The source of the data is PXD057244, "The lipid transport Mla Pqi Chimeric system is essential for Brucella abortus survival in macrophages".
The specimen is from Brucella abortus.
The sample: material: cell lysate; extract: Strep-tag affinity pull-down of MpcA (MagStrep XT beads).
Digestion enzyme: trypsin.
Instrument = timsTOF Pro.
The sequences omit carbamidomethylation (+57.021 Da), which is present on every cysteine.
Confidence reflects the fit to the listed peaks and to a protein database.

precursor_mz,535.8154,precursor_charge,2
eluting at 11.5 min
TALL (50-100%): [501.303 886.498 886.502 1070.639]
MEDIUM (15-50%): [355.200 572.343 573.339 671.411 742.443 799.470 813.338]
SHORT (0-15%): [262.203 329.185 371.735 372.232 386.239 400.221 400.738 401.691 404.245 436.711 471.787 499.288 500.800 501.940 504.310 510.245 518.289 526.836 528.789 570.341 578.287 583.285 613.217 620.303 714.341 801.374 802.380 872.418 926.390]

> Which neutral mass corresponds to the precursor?
1069.616 Da, found by subtracting 1.00728 from the m/z and multiplying the difference by 2.

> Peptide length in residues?
Peptide length = 11 residues.

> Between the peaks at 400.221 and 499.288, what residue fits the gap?
The step is 99.067; valine (V) has residue mass 99.068 and matches it.

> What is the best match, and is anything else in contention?
ALSGAVAPEKK (confident)

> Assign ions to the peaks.
329.185	b4+
355.200	internal PEK
386.239	y3-H2O+
400.221	b5+
404.245	y3+
499.288	b6+
501.303	y4+
572.343	y5+
671.411	y6+
742.443	y7+
799.470	y8+
886.498	y9+
Likely interfering peptide: SLASHSDDLK, charge 2, m/z 536.77; its peaks: b6+ 583.285, y6+ 714.341, y7+ 801.374, b8+ 813.338, y8+ 872.418